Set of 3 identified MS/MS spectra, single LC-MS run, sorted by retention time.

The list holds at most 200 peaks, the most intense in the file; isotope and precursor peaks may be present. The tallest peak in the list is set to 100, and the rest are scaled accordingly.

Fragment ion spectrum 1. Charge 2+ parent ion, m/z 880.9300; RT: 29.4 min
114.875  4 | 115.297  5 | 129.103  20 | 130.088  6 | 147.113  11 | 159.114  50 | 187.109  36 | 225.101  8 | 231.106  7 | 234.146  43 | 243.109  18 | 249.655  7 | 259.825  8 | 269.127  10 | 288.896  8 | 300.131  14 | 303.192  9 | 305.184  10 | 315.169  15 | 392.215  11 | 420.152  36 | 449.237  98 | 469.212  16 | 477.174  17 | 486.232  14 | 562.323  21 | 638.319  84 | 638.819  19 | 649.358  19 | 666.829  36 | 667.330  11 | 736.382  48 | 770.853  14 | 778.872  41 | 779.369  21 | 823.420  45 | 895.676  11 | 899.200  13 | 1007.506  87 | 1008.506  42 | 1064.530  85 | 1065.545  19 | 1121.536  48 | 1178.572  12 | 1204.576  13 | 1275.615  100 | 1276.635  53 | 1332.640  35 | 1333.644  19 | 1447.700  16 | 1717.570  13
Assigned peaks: y1 (147.113), y2 (234.146), y3 (305.184), y4 (392.215), y5 (449.237), y6 (562.323), y7 (649.358), y8 (736.382), y9 (823.420), y11 (1007.506), y12 (1064.530), y13 (1121.536), y14 (1178.572), y15 (1275.615), y15++ (638.319), y16 (1332.640), y16++ (666.829), b2 (187.109), b3 (315.169), b5 (486.232), y1-H2O (129.103), y1-NH3 (130.088), y18-H2O++ (778.872), b5-NH3 (469.212), a2 (159.114), int QN (243.109), int NGP (269.127), int QNG (300.131), y15++ isotope (638.819), y16++ isotope (667.330), y18-H2O++ isotope (779.369), y11 isotope (1008.506), y16 isotope (1333.644)
Call: SVQNGPGGGPSSSSIGSASK
P(correct): 99%
Close rivals: nothing close
Chemical formula: C70H117N23O30
Mass error: +6.7 ppm
Matched intensity: 81%
Bonds covered: 17 of 19
Protein match: THO complex subunit 2 (THOC2, Q8NI27)
Species: Homo sapiens

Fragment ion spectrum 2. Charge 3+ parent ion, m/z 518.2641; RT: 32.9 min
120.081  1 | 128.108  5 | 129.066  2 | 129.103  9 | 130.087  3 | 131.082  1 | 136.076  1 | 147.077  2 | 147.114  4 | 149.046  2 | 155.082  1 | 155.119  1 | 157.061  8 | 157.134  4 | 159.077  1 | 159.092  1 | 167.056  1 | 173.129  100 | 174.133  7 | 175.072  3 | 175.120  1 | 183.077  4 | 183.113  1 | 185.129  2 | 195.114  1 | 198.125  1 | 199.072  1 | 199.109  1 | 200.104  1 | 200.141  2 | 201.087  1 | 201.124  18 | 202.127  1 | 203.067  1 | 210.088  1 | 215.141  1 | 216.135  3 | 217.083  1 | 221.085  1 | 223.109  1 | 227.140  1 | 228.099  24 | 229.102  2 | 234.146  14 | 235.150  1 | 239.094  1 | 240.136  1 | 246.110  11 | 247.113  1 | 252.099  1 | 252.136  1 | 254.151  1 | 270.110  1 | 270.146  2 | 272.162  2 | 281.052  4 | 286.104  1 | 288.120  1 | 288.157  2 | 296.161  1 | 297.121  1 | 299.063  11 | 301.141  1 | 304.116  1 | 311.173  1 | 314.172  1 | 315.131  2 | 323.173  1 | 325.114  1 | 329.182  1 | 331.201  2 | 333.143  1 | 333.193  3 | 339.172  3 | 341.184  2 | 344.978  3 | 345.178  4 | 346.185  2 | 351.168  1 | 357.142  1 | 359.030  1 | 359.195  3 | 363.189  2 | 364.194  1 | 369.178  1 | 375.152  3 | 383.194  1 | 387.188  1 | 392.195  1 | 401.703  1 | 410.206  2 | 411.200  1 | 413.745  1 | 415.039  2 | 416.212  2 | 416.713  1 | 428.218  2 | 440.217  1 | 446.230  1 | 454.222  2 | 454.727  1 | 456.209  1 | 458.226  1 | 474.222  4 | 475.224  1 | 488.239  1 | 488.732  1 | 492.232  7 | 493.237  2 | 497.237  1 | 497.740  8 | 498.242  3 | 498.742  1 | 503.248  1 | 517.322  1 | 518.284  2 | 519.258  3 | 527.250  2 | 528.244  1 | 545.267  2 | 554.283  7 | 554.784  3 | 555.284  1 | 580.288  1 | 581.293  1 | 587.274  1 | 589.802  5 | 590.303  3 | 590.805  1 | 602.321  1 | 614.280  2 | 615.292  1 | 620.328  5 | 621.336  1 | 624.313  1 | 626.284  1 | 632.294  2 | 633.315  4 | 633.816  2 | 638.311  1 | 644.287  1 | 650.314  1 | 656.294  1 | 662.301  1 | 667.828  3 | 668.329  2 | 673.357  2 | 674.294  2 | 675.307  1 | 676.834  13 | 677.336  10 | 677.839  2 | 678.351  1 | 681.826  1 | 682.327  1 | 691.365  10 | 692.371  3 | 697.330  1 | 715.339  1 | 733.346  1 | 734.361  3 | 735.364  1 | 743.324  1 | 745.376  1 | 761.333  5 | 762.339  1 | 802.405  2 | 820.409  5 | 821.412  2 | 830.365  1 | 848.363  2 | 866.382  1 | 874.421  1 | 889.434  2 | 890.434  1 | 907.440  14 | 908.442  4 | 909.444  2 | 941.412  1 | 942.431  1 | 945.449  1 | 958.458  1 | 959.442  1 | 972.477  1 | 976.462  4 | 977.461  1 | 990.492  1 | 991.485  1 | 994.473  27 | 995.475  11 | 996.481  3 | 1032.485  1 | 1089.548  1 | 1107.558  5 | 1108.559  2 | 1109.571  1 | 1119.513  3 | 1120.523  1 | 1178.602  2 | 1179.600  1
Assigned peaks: y1 (147.114), y2 (234.146), y3 (363.189), y4 (492.232), y5 (620.328), y6 (691.365), y7 (820.409), y8 (907.440), y8++ (454.222), y9 (994.473), y9++ (497.740), y10 (1107.558), y10++ (554.283), y11 (1178.602), y11++ (589.802), y12++ (633.315), y13++ (676.834), b2 (201.124), b3 (288.157), b5 (446.230), y1-H2O (129.103), y1-NH3 (130.087), y2-H2O (216.135), y3-H2O (345.178), y4-H2O (474.222), y5-H2O (602.321), y6-H2O (673.357), y7-H2O (802.405), y7-H2O++ (401.703), y8-H2O (889.434), y9-H2O (976.462), y9-H2O++ (488.732), y10-H2O (1089.548), y11-NH3++ (581.293), y12-H2O++ (624.313), y13-H2O++ (667.828), b2-H2O (183.113), b3-H2O (270.146), b5-H2O (428.218), a2 (173.129), int SA-CO (131.082), int SS-CO (147.077), int SS-H2O (157.061), int AL-CO (157.134), int SA (159.077), int SS (175.072), int EA-H2O (183.077), int AL (185.129), int SE-H2O (199.072), int AK (200.141), int EA (201.087), int SE (217.083), int SSA-H2O (228.099), int SSA (246.110), int SAL-H2O (254.151), int SEA-H2O (270.110), int SAL (272.162), int SSE-H2O (286.104), int SEA (288.120), int SSE (304.116), int EAK-H2O (311.173), int EAK (329.182), int LSSA (359.195), int KEE-H2O (369.178), int SSEA (375.152), int KEE (387.188), int EAKE (458.226), a2 isotope (174.133), b2 isotope (202.127), int SSA-H2O isotope (229.102), y2 isotope (235.150), int SSA isotope (247.113), y3-H2O isotope (346.185), y3 isotope (364.194), y8++ isotope (454.727), y4-H2O isotope (475.224), y4 isotope (493.237), y9++ isotope (498.242), y9++ 2nd isotope (498.742), y10++ isotope (554.784), y10++ 2nd isotope (555.284), y11++ isotope (590.303), y11++ 2nd isotope (590.805), y5 isotope (621.336), y12++ isotope (633.816), y13-H2O++ isotope (668.329), y13++ isotope (677.336), y13++ 2nd isotope (677.839), y6 isotope (692.371), y7 isotope (821.412), y8-H2O isotope (890.434), y8 isotope (908.442), y8 2nd isotope (909.444), y9-H2O isotope (977.461), y9 isotope (995.475), y9 2nd isotope (996.481), y10 isotope (1108.559), y10 2nd isotope (1109.571), y11 isotope (1179.600)
Call: SLSSALSSEAKEESK
P(correct): 99%
Close rivals: nothing close
Chemical formula: C63H109N17O28
Mass error: +4.9 ppm
Matched intensity: 77%
Bonds covered: 13 of 14
Protein match: THO complex subunit 6 (THOC6, Q86W42)
Species: Homo sapiens

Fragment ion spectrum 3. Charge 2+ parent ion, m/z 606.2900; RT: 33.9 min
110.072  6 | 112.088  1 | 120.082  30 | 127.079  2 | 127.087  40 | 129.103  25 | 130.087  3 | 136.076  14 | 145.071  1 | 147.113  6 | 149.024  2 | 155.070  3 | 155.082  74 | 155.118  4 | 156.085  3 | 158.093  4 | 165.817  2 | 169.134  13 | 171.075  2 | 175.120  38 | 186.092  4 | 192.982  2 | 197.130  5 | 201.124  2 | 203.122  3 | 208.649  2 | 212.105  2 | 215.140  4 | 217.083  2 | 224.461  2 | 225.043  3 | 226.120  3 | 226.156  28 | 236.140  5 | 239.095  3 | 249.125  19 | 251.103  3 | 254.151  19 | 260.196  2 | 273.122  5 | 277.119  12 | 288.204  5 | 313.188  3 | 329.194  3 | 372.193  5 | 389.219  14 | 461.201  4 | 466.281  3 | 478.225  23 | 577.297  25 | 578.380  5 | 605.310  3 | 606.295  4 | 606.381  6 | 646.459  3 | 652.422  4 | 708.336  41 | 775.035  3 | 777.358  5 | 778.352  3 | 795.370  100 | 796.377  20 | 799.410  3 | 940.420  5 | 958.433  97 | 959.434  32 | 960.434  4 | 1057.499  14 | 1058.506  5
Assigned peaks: y1 (175.120), y4 (478.225), y5 (577.297), y6 (708.336), y7 (795.370), y8 (958.433), y9 (1057.499), b2 (155.082), b3 (254.151), y1-NH3 (158.093), y2-NH3 (273.122), y4-NH3 (461.201), y7-H2O (777.358), y8-H2O (940.420), b3-H2O (236.140), a2 (127.087), a3 (226.156), p++ (606.295), int PV-CO (169.134), int PV (197.130), int TD (217.083), int YS (251.103), R-NH3 immonium (112.088), Y immonium (136.076), b2 isotope (156.085), y7 isotope (796.377), y8 isotope (959.434), y8 2nd isotope (960.434), y9 isotope (1058.506)
Call: GPVYSMVSTDR
P(correct): 99%
Close rivals: nothing close
Chemical formula: C51H82N14O18S
Mass error: +0.2 ppm
Matched intensity: 75%
Bonds covered: 7 of 10
Protein match: THO complex subunit 6 (THOC6, Q86W42)
Species: Homo sapiens

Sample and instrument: In terms of species, the sample is from Homo sapiens. Fragmentation | HCD.